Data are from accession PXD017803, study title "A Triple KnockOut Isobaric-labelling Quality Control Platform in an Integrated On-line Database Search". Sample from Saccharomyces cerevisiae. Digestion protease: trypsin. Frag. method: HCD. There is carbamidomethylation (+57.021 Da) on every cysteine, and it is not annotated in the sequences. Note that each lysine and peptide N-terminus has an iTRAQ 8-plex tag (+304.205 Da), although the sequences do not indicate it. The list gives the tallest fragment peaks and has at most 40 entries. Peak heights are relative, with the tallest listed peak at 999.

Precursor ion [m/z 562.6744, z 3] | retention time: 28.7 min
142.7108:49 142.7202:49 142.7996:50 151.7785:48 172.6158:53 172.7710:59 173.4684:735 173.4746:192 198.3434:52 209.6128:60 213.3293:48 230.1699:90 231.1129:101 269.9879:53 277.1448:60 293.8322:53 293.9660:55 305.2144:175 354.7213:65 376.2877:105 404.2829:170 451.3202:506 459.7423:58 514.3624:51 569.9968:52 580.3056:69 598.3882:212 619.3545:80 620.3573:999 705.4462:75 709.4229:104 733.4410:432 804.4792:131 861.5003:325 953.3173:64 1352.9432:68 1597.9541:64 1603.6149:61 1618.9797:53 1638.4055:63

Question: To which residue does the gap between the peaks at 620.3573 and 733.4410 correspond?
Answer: They sit 113.0837 apart, and that matches leucine or isoleucine (L/I) (residue mass 113.0841).

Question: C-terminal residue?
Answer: It is lysine (K).

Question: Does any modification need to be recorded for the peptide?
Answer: No, nothing to report.

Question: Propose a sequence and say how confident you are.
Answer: VTDLAGVQFK (prob. 0.99)

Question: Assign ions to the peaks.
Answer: 305.2144 whole tag | 376.2877 a1 | 404.2829 b1 | 451.3202 y1 | 598.3882 y2 | 620.3573 b3 | 705.4462 a4 | 709.4229 y3-17 | 733.4410 b4 | 804.4792 b5 | 861.5003 b6